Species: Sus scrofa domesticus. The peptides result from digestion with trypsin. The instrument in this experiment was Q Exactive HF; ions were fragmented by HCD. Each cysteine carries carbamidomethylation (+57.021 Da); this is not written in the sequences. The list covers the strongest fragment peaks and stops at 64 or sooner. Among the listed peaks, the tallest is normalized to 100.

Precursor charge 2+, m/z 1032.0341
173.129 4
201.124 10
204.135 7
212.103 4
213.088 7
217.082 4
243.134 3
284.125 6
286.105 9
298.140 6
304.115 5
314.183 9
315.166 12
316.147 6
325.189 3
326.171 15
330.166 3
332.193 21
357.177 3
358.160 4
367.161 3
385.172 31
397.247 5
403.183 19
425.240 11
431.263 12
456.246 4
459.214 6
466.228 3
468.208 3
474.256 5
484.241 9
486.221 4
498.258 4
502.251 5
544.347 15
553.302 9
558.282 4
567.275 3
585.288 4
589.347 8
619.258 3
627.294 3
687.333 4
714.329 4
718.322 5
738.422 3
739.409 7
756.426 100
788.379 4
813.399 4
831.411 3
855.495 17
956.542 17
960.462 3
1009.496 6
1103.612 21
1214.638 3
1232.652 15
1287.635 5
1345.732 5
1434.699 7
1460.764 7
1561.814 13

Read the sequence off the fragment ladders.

Precursor: m/z 1032.0341; charge: 2+; neutral mass: 2062.054 Da.

y ladder (C-terminus first), start = water + proton (19.018):
y2 204.135: +185.117 = a gap that could be G + K
y3 332.193: +128.058 = Q
y4 431.263: +99.070 = V
y5 544.347: +113.084 = L/I
y7 756.426: +212.079 = a gap that could be D + P
y8 855.495: +99.069 = V
y9 956.542: +101.047 = T
y10 1103.612: +147.070 = F
y11 1232.652: +129.040 = E
y12 1345.732: +113.080 = L/I
y13 1460.764: +115.032 = D
y14 1561.814: +101.050 = T
Between the last y ion and the whole peptide (MH+): 501.25 = an unassigned stretch

b ladder from the N-terminus, baseline proton = 1.007:
b2 201.124: +200.117 = a gap that could be L/I + S, or T + V
b3 316.147: +115.023 = D
b4 403.183: +87.036 = S
b5 502.251: +99.068 = V
b7 718.322: +216.071 = a gap that could be D + T, or E + S
b8 831.411: +113.089 = L/I
b9 960.462: +129.051 = E

Together the steps give [200.117]DSVTDLEFTV[212.079]LVQ[185.117], with each open stretch written as its mass. L = Leu or Ile.

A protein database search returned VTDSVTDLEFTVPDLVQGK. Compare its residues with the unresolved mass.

The gap of 200.117 is VT, calculated 200.116.
The gap of 212.079 is PD, calculated 212.080.
The gap of 185.117 is GK, calculated 185.116.
Total: 2062.047 Da calculated, 2062.054 Da from the precursor.

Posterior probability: 99%
Fragment annotation: y7 756.426 | b4-H2O 385.172 | y3 332.193 | y10 1103.612 | b4 403.183 | y9 956.542 | y8 855.495 | y5 544.347 | y11 1232.652 | int. PDL 326.171 | y14 1561.814 | y4 431.263 | y3-NH3 315.166 | int. VPDL 425.240 | b2 201.124 | y3-H2O 314.183 | int. TDS-H2O 286.105 | int. PDLVQ 553.302 | b5-H2O 484.241 | y13 1460.764 | int. PD 213.088 | y2 204.135 | b3-H2O 298.140 | b3 316.147 | a5 474.256 | int. TDS 304.115 | y12 1345.732 | b7 718.322 | b5 502.251 | int. TD 217.082 | int. DLE 358.160 | int. DLVQ 456.246 | b8-H2O 813.399 | b6-H2O 585.288 | a2 173.129 | b9 960.462 | b8 831.411 | y11-H2O 1214.638 | int. LE 243.134 | int. TDL 330.166 | y7-H2O 738.422